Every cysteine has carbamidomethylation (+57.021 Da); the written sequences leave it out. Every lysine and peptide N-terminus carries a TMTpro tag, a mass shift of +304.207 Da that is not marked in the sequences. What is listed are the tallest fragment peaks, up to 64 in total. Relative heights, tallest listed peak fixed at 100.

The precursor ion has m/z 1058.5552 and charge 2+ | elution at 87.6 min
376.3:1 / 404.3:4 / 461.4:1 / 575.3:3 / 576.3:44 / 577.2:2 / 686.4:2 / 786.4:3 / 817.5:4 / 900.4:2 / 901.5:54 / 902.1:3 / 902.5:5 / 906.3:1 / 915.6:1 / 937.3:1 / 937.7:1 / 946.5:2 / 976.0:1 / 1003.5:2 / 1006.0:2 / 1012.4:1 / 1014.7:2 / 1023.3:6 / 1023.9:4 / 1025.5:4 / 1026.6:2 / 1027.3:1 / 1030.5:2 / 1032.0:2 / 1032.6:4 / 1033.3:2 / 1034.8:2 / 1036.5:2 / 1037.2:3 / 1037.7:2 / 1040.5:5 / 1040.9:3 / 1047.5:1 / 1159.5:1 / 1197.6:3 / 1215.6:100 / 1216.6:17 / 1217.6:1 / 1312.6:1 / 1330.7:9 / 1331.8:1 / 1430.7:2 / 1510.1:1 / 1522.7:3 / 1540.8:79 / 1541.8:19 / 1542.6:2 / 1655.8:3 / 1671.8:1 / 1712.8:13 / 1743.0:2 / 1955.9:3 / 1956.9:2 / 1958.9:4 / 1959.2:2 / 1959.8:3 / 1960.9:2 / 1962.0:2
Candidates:
1. VGDPLDPATEMGALAGAAR (secure)
Monoisotopic mass: 2115.0955 Da | Error: +0.2 ppm | Backbone bonds with an ion: 8 of 18 | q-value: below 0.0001 | Source protein: Aldehyde dehydrogenase (KY5_2591, A0A291Q7D2) | Residues: 338-356
Marked peaks:
1215.6: y13
1540.8: y16
901.5: b6
576.3: b3
1541.8: y16 M+1
1216.6: y13 M+1
1712.8: y18
1330.7: y14
404.3: b1
817.5: y9
786.4: b5
1197.6: y13-H2O
1522.7: y16-H2O
1655.8: y17
946.5: y10
686.4: y8
577.2: b3 M+1
376.3: a1
461.4: b2
1331.8: y14 M+1

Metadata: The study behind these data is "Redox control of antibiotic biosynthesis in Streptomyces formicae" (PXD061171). The biological material was derived from Streptomyces formicae. Sample details: material: whole-cell biomass; medium: SFM agar; time: 5 days growth. Cleaved with trypsin. Instrument: Orbitrap Eclipse; fragmentation: CID. Fragment m/z values are accurate only to about 0.5.